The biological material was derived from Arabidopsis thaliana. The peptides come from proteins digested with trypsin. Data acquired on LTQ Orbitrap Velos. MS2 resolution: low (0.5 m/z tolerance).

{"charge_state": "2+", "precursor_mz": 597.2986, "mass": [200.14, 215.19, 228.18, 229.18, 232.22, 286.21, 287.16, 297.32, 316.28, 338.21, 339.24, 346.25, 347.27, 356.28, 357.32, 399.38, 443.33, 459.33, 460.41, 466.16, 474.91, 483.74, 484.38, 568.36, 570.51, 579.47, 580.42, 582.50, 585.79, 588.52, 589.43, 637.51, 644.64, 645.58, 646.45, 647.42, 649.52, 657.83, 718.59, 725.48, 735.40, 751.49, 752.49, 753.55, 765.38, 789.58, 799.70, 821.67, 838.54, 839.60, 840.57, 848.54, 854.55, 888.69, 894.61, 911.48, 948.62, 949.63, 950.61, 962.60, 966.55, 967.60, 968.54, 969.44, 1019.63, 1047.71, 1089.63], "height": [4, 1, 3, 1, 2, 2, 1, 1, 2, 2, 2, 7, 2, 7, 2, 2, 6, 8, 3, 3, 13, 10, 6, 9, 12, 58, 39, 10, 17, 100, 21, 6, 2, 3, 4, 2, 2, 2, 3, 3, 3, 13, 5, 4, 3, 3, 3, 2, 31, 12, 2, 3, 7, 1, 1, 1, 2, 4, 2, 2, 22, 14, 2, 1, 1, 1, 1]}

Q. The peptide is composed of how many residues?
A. The peptide is 10 residues long.

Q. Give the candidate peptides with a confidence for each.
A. NLQSYEINGR (prob. 0.99)

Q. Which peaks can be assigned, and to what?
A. 200.14 [a2], 228.18 [b2], 232.22 [y2], 339.24 [b3-NH3], 346.25 [y3], 356.28 [b3], 357.32 [b3 M+1], 443.33 [b4], 459.33 [y4], 474.91 [y8-H2O++], 483.74 [y8++], 735.40 [b6], 751.49 [y6], 752.49 [y6 M+1], 838.54 [y7], 839.60 [y7 M+1], 848.54 [b7], 966.55 [y8], 967.60 [y8 M+1]

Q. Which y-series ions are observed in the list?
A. y2, y3, y4, y6, y7 and y8.

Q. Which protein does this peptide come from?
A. Cleavage stimulating factor 64 (CSTF64, Q9M9G6), residues 69 to 78 (other genes whose proteins hold it: 1).

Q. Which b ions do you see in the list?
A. b2, b3, b4, b6 and b7.